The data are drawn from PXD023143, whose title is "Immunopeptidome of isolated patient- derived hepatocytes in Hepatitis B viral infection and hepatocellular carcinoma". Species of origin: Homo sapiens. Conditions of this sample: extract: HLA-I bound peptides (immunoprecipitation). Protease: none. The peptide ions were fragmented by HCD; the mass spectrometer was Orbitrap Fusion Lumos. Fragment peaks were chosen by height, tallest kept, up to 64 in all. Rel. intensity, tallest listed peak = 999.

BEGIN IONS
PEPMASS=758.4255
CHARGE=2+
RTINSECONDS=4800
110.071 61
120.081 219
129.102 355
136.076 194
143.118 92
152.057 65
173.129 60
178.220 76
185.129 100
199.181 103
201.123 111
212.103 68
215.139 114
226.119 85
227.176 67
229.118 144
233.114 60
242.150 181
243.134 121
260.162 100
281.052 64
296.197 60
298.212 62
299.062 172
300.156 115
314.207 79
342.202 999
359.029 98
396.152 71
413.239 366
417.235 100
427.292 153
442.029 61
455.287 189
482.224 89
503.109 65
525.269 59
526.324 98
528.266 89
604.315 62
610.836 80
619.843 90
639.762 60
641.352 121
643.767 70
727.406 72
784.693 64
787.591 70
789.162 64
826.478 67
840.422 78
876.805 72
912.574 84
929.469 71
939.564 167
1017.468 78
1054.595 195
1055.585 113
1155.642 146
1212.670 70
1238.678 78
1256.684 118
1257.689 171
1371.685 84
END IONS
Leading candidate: LDLSGLRAIDTTQL
P(correct): 0.99
Calculated monoisotopic mass: 1514.8304 Da | Backbone bonds with an ion: 7 of 13 | From protein: Phosphoenolpyruvate carboxykinase [GTP], mitochondrial (PCK2, Q16822) | Protein's organism: Homo sapiens | Precursor neutral mass: 1514.836 Da
Peaks accounted for:
| m/z | ion |
|---|---|
| 201.12 | a_2 |
| 229.12 | b_2 |
| 242.15 | y_2-18 |
| 243.13 | y_2-17 |
| 260.16 | y_2 |
| 300.16 | AID internal |
| 314.21 | a_3 |
| 342.20 | b_3 |
| 619.84 | b_12-18(2+) |
| 826.48 | b_8 |
| 939.56 | b_9 |
| 1054.60 | b_10 |
| 1155.64 | b_11 |
| 1238.68 | b_12-18 |
| 1256.68 | b_12 |
| 1257.69 | b_12 isotope |